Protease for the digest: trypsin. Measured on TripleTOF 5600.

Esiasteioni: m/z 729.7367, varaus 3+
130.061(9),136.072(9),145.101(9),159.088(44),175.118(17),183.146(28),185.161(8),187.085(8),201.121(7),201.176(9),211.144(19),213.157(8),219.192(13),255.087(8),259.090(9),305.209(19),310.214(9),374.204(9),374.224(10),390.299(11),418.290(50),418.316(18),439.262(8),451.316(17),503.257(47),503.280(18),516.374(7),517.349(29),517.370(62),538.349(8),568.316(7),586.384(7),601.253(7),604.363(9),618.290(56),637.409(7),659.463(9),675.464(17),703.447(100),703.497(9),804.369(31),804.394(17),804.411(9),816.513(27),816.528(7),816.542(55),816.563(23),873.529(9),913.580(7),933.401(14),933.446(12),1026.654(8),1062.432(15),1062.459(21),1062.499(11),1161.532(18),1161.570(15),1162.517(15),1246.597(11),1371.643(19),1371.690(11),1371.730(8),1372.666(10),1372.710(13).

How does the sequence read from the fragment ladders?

Given a precursor m/z of 729.7367 and a charge of 3+, the neutral mass equals 2186.188 Da.

y series, C-terminal residue first, counted from water plus a proton (19.018):
y1 175.118: +156.100 = R
y ion 503.257: +328.139 = unidentified residues
y ion 618.290: +115.033 = a mass that would fit D
y ion 804.369: +186.079 = W
y ion 933.401: +129.032 = E
y ion 1062.459: +129.058 = E
y ion 1161.532: +99.073 = V
Intact peptide (MH+) less the final y ion: 1025.66 = unidentified residues

b series, reading in from the N-terminus, initial value a proton (1.007):
b1 418.290: +417.283 = L/I with the terminal +304.21
b2 517.370: +99.080 = V
b3 703.447: +186.077 = W
b4 816.528: +113.081 = L/I
b5 913.580: +97.052 = P
b6 1026.654: +113.074 = L/I

Combined: [+304.2054]-LVWLPLVEEW[gap 115.033][gap 328.139]R. These steps give only the mass of each gap. Each L may be isoleucine.

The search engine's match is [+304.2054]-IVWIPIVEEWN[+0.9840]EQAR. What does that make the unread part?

115.033 = N[+0.9840] (calculated 115.027)
328.139 = EQA (calculated 328.138)
Calculated mass 2186.168 Da; observed 2186.188 Da.

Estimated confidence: 0.98
Fragment matches: 175.118 is y1 | 503.257 is y4 | 618.290 is y5 | 804.369 is y6 | 933.401 is y7 | 1062.459 is y8 | 1161.532 is y9 | 1371.643 is y11 | 418.290 is b1 | 517.370 is b2 | 703.447 is b3 | 816.528 is b4 | 913.580 is b5 | 1026.654 is b6 | 601.253 is y5-NH3 | 390.299 is a1 | 211.144 is int(IP) | 259.090 is int(EE) | 310.214 is int(PIV)